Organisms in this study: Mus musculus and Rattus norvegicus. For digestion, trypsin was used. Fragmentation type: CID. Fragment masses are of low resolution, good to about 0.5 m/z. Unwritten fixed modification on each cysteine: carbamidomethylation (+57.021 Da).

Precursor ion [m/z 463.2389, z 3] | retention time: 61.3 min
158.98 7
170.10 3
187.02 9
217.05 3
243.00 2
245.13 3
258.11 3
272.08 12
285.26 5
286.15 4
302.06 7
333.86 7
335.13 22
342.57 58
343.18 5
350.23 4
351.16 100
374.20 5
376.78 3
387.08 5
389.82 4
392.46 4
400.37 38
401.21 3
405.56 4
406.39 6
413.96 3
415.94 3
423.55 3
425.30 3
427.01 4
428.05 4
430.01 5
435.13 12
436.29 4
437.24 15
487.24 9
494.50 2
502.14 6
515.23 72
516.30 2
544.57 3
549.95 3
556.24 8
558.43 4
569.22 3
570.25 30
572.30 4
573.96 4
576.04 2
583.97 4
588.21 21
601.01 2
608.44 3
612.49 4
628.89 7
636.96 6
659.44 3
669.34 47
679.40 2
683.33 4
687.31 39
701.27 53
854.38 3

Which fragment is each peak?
{"158.98": "immonium W", "245.13": "b2", "272.08": "y2", "335.13": "b6-H2O++", "351.16": "y5++", "374.20": "b3", "400.37": "y3 or y6++", "437.24": "b7++", "487.24": "b4", "515.23": "y4", "516.30": "y4 13C", "570.25": "b5-H2O", "572.30": "y9++", "588.21": "b5", "628.89": "y10++", "669.34": "b6-H2O", "687.31": "b6", "701.27": "y5"}

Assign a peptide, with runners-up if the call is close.
1. MLEITVWDQPR 0.99